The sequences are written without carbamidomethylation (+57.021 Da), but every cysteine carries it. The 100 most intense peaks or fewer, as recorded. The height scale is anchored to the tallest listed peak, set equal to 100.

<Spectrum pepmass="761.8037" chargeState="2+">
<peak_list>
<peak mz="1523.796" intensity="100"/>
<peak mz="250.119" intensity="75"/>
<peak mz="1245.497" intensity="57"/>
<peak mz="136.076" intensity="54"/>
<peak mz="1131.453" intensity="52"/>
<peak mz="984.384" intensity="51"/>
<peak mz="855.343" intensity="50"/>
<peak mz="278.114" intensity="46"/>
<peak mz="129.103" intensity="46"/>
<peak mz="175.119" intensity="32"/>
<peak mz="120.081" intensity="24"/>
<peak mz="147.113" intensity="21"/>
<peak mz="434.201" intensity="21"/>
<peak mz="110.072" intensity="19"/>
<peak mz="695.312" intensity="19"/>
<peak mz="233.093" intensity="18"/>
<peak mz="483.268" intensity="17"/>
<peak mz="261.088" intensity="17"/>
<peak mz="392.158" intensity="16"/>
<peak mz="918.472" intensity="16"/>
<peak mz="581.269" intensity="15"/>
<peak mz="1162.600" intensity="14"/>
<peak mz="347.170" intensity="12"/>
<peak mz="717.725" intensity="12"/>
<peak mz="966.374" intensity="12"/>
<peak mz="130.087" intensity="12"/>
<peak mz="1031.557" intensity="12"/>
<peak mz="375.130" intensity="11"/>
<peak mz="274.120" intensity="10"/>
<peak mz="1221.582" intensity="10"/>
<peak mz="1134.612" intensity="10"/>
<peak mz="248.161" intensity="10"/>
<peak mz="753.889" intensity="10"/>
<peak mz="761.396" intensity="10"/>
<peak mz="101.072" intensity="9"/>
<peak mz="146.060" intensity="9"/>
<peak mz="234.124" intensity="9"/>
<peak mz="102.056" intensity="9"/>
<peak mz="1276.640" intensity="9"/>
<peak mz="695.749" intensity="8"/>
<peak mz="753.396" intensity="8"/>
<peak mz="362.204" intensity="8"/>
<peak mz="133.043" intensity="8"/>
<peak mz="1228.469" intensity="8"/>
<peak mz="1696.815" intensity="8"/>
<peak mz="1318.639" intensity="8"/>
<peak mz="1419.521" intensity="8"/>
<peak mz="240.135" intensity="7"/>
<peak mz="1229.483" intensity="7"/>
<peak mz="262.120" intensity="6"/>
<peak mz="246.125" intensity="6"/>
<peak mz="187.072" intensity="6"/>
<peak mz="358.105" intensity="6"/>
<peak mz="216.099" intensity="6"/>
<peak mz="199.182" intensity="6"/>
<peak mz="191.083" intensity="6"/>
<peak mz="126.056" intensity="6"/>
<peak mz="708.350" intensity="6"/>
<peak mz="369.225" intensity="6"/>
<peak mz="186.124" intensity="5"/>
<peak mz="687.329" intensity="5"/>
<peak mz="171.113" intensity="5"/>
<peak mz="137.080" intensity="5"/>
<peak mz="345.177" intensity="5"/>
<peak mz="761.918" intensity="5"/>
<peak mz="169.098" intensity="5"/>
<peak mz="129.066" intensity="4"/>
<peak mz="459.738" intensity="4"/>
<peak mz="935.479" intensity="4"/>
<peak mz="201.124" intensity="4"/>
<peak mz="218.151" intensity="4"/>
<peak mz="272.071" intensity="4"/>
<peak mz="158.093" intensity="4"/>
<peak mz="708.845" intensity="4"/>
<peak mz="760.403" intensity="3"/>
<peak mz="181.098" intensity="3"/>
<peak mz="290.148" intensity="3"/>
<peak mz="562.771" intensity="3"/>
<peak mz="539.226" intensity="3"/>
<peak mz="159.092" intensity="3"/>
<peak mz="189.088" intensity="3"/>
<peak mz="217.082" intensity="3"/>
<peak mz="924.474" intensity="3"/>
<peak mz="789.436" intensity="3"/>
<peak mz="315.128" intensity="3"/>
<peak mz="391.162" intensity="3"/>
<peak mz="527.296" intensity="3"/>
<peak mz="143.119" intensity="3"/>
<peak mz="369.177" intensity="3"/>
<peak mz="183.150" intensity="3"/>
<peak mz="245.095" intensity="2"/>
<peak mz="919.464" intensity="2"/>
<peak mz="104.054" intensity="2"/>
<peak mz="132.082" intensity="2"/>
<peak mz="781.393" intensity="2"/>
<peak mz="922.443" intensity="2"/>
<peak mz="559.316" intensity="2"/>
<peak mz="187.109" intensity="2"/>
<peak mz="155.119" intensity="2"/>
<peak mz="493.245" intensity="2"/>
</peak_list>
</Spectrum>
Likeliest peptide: NYNFECNFSGDR
Confidence: 0.99
Could also be: none found
Calculated mass: 1521.5943 Da | Share of listed intensity explained: 51% | Bonds covered: 10 of 11 | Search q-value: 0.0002 | Order taken from the database: N1-Y2
Fragment matches: 102.056 Imm-E, 120.081 Imm-F, 133.043 Imm-C(cam), 136.076 Imm-Y, 137.080 Imm-Y 13C, 158.093 y1-NH3, 175.119 y1, 234.124 internal-NF-CO, 250.119 a2, 261.088 b2-NH3, 262.120 internal-NF, 278.114 b2, 290.148 y2, 347.170 y3, 375.130 b3-NH3, 391.162 internal-NFE, 392.158 b3, 434.201 y4, 539.226 b4, 581.269 y5, 695.312 y6, 855.343 y7, 966.374 y8-H2O, 984.384 y8, 1131.453 y9, 1228.469 y10-NH3, 1229.483 y10-NH3 13C, 1245.497 y10

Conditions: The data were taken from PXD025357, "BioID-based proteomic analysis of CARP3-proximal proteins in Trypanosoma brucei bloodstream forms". Taxonomy: Trypanosoma brucei. Protease for the digest: trypsin. The data come from Q Exactive. Multiply charged fragments may be listed at their singly charged m/z, since the data were charge-deconvoluted.